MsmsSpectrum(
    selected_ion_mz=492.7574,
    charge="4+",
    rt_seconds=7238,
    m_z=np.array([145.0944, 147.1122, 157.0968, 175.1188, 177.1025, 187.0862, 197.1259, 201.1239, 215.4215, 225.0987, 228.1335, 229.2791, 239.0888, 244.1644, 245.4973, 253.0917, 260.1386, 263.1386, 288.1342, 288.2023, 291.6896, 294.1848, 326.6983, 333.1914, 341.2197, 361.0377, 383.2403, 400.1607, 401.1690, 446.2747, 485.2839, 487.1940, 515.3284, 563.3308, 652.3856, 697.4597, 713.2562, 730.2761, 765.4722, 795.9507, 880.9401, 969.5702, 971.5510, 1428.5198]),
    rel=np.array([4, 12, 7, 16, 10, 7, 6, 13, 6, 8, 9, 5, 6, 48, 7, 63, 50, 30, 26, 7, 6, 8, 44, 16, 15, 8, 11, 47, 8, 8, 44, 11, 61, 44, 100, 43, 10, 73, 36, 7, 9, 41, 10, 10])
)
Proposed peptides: {"DHFSQDLGVGFIHQVLR": 0.99}
Modified residues: none; Monoisotopic mass: 1967.0013 Da; Share of listed intensity explained: 64%; Bonds covered: 11 of 16; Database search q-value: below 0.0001; Protein's organism: Bdellovibrio bacteriovorus; Order not fixed by the main ion series: D1-H2, Q5-D6, G8-V9, G10-F11, Q14-V15
Fragment assignments: 157.0968 = int(GV), 175.1188 = y1+, 225.0987 = a2+, 228.1335 = int(QV), 253.0917 = b2+, 288.2023 = y2+, 326.6983 = y5++, 341.2197 = int(QVL), 383.2403 = y6++, 400.1607 = b3+, 485.2839 = y8++, 487.1940 = b4+, 515.3284 = y4+, 563.3308 = y10++, 652.3856 = y5+, 713.2562 = b6-NH3+, 730.2761 = b6+, 765.4722 = y6+, 969.5702 = y8+

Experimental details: The sample: organism: Bdellovibrio bacteriovorus; material: cells; extract: whole cell extract; method: Q Exactive, HCD, 120 min gradient. For digestion, trypsin was used. Precursor fragmentation: HCD.